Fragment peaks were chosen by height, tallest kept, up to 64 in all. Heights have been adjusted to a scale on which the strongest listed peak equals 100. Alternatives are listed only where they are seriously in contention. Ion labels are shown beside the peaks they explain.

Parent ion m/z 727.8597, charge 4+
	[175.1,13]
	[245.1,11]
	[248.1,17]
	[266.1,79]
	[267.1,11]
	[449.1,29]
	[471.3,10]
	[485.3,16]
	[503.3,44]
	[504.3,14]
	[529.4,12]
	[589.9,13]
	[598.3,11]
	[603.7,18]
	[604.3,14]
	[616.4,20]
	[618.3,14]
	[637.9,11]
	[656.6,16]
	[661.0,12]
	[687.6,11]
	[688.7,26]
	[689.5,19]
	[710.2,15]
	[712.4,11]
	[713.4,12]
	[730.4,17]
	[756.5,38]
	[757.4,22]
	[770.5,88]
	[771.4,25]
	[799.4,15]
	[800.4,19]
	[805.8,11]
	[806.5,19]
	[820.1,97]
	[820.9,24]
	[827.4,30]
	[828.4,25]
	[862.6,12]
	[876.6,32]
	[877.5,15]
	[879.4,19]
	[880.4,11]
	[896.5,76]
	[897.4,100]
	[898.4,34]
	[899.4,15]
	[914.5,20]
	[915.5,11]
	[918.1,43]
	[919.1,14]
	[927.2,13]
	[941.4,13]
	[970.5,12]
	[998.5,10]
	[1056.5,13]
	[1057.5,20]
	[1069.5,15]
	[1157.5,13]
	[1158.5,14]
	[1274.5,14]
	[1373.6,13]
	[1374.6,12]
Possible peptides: none found
Precursor neutral mass: 2907.410 Da

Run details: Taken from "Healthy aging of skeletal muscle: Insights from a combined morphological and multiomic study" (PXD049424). The sample was sourced from Homo sapiens. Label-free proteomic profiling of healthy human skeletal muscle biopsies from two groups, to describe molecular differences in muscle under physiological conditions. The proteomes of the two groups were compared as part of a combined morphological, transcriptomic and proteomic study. Experimental condition: material: skeletal muscle biopsy; clinical group: healthy (no neuromuscular disorder); extract: whole tissue protein lysate, tryptic digest. Digestion was done with trypsin. Setup: Orbitrap Fusion Lumos, HCD. Expect fragment mass errors of up to 0.5 m/z.